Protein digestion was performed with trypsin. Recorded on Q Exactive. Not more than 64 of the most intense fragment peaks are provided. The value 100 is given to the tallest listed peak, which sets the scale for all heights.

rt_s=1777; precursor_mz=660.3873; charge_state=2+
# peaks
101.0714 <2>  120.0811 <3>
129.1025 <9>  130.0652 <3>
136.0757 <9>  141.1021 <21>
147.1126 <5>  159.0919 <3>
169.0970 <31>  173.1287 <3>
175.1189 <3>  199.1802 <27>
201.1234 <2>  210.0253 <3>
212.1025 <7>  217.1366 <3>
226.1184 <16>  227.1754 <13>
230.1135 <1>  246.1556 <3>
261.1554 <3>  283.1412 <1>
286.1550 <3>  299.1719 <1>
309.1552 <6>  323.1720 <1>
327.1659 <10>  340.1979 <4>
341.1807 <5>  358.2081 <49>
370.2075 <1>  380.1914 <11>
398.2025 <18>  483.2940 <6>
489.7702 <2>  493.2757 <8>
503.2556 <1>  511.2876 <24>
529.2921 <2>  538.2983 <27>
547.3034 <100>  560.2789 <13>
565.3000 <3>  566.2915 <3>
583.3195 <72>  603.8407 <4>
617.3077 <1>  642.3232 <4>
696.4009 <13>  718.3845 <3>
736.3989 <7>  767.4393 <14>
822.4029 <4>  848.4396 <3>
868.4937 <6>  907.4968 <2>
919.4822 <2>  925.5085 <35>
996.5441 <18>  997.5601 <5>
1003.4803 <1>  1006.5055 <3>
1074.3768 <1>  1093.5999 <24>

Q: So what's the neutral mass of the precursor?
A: 1318.760 Da, i.e. (m/z − 1.00728) × 2.

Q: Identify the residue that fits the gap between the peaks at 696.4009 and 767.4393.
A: Gap: 71.0384 | Match: alanine (A) | Residue mass: 71.0371

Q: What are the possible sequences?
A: LLPAGTAIPQPNK
Assignment confidence: confident

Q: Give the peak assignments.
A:
147.11,y1
261.16,y2
358.21,y3
583.32,y5
696.40,y6
767.44,y7
868.49,y8
925.51,y9
996.54,y10
1093.60,y11
547.30,y11^2
603.84,y12^2
227.18,b2
129.10,y1-H2O
340.20,y3-H2O
341.18,y3-NH3
566.29,y5-NH3
907.50,y9-H2O
489.77,y10-H2O^2
538.30,y11-H2O^2
199.18,a2
141.10,int. PA-CO
169.10,int. PA
212.10,int. PN
226.12,int. PQ
230.11,int. AGT
323.17,int. PQP
327.17,int. PAGT
398.20,int. PAGTA
511.29,int. PAGTAI
101.07,imm. Q